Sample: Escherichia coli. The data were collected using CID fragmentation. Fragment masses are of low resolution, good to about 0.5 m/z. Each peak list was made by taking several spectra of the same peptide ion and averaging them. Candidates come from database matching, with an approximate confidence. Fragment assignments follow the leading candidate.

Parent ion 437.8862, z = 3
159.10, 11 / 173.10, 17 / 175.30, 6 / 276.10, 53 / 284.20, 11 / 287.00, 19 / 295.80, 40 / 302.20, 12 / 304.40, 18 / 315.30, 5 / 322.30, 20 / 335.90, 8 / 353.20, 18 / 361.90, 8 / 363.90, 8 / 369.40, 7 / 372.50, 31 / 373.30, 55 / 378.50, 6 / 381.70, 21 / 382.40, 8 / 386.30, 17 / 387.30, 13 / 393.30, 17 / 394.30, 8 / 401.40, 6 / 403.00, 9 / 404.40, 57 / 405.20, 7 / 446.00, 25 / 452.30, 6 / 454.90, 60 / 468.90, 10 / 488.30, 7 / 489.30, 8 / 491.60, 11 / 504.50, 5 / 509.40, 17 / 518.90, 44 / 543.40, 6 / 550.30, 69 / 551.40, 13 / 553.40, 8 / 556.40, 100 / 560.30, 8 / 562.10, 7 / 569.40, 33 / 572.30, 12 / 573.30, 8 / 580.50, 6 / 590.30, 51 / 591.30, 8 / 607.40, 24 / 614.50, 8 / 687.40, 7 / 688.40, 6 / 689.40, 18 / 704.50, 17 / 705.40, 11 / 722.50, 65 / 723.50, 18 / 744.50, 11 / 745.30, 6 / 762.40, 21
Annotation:
175.30,y1+ +R
404.40,y3+ +QT
590.30,y4+ +W
762.40,y6+ +GD
381.70,y6++
322.30,b3+ +HAL
550.30,b5+ +VE
607.40,b6+ +G
304.40,b6++
722.50,b7+ +D
361.90,b7++
454.90,b8++ +W
518.90,b9++ +Q
569.40,b10++ +T
386.30,y3-H2O+
572.30,y4-H2O+
687.40,y5-H2O+
276.10,y2+ or b5++
446.00,b8-H2O++ or y7++
159.10,Imm-W
405.20,y3+ 13C
551.40,b5+ 13C
591.30,y4+ 13C
723.50,b7+ 13C
Assignment: HALVEGDWQTR [99%]
Modified residues: none; Formula: C57H86N18O18; Calculated mass: 1310.6367 Da; Explained intensity: 53%; Source protein: ATP-dependent RNA helicase HrpA (hrpA, P43329); Residues: 752-762; Stretches of unproven order: H1-L3, V4-E5